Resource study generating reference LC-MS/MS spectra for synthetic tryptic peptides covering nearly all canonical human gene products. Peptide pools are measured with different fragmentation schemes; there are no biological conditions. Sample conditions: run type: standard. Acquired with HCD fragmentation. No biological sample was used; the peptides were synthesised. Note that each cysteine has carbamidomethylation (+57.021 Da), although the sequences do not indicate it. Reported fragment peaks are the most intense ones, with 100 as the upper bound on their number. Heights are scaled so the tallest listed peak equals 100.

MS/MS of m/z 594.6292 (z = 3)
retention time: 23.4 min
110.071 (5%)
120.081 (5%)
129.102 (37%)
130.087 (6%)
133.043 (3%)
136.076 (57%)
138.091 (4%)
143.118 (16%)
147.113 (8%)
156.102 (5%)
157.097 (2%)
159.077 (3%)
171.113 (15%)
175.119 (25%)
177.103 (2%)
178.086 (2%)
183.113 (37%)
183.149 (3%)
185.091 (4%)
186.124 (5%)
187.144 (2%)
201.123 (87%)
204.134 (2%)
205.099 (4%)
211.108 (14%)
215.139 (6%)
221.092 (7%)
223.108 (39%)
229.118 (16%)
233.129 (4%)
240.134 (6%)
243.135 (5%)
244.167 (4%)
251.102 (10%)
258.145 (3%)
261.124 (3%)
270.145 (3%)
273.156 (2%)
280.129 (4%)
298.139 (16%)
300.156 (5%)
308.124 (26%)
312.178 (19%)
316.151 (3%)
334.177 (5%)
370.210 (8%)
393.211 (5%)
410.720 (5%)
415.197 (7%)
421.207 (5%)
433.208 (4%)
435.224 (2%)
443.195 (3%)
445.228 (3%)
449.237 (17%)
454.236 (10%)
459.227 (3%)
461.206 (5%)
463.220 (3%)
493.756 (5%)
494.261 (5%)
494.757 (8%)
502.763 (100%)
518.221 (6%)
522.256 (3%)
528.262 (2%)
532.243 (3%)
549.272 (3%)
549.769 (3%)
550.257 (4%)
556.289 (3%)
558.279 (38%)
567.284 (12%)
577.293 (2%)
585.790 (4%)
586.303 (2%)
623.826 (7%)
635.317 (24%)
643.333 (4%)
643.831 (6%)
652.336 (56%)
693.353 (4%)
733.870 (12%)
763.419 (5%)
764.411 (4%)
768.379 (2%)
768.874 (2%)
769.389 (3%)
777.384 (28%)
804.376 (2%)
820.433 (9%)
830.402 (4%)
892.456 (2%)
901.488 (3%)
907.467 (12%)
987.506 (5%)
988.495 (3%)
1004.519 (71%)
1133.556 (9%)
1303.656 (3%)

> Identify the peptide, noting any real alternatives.
EVSYGLEPSGKWHHR [almost certain]

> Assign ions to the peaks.
Imm-H (110.07), Imm-Y (136.08), int GL-CO (143.12), int PS-CO (157.10), int GL (171.11), y(1) (175.12), int PS (185.09), int GK (186.12), a(2) (201.12), b(2)-H2O (211.11), int LE-CO (215.14), int YG (221.09), int SY-CO (223.11), b(2) (229.12), int LE (243.14), int SY (251.10), int SGK (273.16), b(3)-H2O (298.14), int GLE (300.16), int SYG (308.12), y(2) (312.18), b(3) (316.15), int YGL (334.18), int PSGK (370.21), y(6) 2+ (410.72), int SYGL (421.21), y(7)-H2O 2+ (445.23), y(3) (449.24), y(7) 2+ (454.24), b(4)-H2O (461.21), int YGLE (463.22), y(8)-H2O 2+ (493.76), y(8)-H2O 2+ isotope (494.26), y(8) 2+ (502.76), b(5)-H2O (518.22), int PSGKW (556.29), y(9)-H2O 2+ (558.28), y(9) 2+ (567.28), y(10) 2+ (623.83), y(4) (635.32), y(11)-H2O 2+ (643.33), y(11)-H2O 2+ isotope (643.83), y(11) 2+ (652.34), y(12) 2+ (733.87), y(13)-H2O 2+ (768.38), y(13)-NH3 2+ (768.87), y(13) 2+ (777.38), y(6) (820.43), y(7) (907.47), y(8) (1004.52), y(9) (1133.56), y(11) (1303.66)

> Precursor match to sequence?
The calculated m/z is 594.6288, so the error is +0.7 ppm.

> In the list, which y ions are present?
y1, y2, y3, y4, y6, y7, y8, y9, y10, y11, y12 and y13.